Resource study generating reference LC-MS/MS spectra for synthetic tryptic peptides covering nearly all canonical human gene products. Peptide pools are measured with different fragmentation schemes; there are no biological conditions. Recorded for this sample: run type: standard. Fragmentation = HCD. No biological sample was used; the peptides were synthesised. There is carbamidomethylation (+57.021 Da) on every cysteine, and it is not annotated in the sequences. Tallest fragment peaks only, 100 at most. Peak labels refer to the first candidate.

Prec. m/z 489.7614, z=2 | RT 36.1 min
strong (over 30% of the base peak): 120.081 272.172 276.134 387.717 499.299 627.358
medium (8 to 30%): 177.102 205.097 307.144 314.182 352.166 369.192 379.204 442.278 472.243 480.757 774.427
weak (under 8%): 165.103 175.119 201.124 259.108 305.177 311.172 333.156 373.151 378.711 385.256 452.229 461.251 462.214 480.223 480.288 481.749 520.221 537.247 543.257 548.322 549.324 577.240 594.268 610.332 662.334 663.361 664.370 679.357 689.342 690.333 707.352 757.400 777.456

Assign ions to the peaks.
y1 (175.119); y2 (272.172); y3 (385.256); y4 (442.278); y5 (499.299); y6 (627.358); y6++ (314.182); y7 (774.427); y7++ (387.717); y8++ (461.251); b2 (205.097); b3 (352.166); b4 (480.223); b5 (537.247); b6 (594.268); b7 (707.352); y6-NH3 (610.332); y7-NH3 (757.400); y7-NH3++ (379.204); b4-H2O (462.214); b5-NH3 (520.221); b6-NH3 (577.240); b7-H2O (689.342); a2 (177.102); a4 (452.229); a7 (679.357); parent-H2O++ (480.757); internal-FQ (276.134); internal-FQG (333.156); imm. F (120.081)

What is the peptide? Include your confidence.
GFFQGGIPR
Confidence in the match: confident, 99%

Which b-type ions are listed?
b2, b3, b4, b5, b6 and b7.

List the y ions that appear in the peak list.
y1, y2, y3, y4, y5, y6, y7 and y8.

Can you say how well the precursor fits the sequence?
theoretical_mz=489.7614; error=-0.1 ppm.